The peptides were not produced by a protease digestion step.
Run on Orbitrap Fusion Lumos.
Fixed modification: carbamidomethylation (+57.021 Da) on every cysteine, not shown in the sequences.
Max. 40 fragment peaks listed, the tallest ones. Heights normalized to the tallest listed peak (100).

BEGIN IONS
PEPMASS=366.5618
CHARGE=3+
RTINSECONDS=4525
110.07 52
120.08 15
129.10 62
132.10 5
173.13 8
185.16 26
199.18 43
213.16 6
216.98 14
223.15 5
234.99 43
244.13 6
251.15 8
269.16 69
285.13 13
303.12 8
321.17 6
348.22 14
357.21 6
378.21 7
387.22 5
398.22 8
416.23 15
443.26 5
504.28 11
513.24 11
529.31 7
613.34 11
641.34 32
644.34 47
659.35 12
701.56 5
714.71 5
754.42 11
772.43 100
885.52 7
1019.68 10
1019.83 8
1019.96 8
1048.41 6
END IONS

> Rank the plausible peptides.
VLIKDLFHI
Est. probability: 0.99

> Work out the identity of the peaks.
110.07 [H immonium], 120.08 [F immonium], 132.10 [y1], 185.16 [a2], 213.16 [b2], 244.13 [int(KD)], 251.15 [y2-H2O], 269.16 [y2], 285.13 [int(FH)], 357.21 [int(IKD)], 378.21 [y6-NH3++], 398.22 [y3-H2O], 416.23 [y3], 443.26 [y7++], 504.28 [int(KDLF)], 513.24 [int(DLFH)], 529.31 [y4], 644.34 [y5], 754.42 [y6-H2O], 772.43 [y6], 885.52 [y7]

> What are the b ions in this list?
b2.

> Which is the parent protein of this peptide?
Apoptosis inhibitor 5 (API5, Q9BZZ5, Homo sapiens), residues 423 to 431.

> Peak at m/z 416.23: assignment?
The ion observed at m/z 416.23 is y3. It represents the last 3 residues (FHI), charge 1+.